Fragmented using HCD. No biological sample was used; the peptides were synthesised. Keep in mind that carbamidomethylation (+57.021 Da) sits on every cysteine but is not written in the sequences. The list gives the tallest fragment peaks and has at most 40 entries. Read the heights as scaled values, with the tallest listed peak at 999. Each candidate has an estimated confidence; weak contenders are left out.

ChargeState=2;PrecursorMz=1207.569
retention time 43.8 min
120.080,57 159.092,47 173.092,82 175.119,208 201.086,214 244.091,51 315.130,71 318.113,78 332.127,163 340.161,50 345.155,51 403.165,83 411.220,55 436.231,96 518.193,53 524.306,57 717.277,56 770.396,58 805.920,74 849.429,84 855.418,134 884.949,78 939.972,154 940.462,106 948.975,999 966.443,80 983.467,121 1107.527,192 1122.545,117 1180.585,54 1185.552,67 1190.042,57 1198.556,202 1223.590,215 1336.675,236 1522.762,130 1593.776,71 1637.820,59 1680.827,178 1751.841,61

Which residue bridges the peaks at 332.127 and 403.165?
The match is alanine (A): gap 71.038, residue mass 71.037.

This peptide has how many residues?
The peptide is 22 residues long.

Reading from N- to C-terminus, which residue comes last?
R (arginine).

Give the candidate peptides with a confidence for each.
1. AEMADQASAWLTRQGSFQGGFR (prob. 99%)

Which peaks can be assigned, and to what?
y1 (175.12) | y4 (436.23) | y8 (855.42) | y9 (983.47) | y13++ (770.40) | y14++ (805.92) | y15++ (849.43) | y16++ (884.95) | y17++ (948.98) | y20++ (1107.53) | b2 (201.09) | b3 (332.13) | b4 (403.17) | b5 (518.19) | b7 (717.28) | y9-NH3 (966.44) | y10-NH3 (1122.55) | y11-NH3 (1223.59) | y12-NH3 (1336.68) | y13-NH3 (1522.76) | y14-NH3 (1593.78) | y15-NH3 (1680.83) | y16-NH3 (1751.84) | y17-H2O++ (939.97) | y17-NH3++ (940.46) | a2 (173.09) | precursor-H2O++ (1198.56) | internal DQ (244.09) | internal ADQ (315.13) | internal MAD (318.11) | internal SAW (345.16) | imm(F) (120.08) | imm(W) (159.09)

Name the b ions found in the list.
b2, b3, b4, b5 and b7.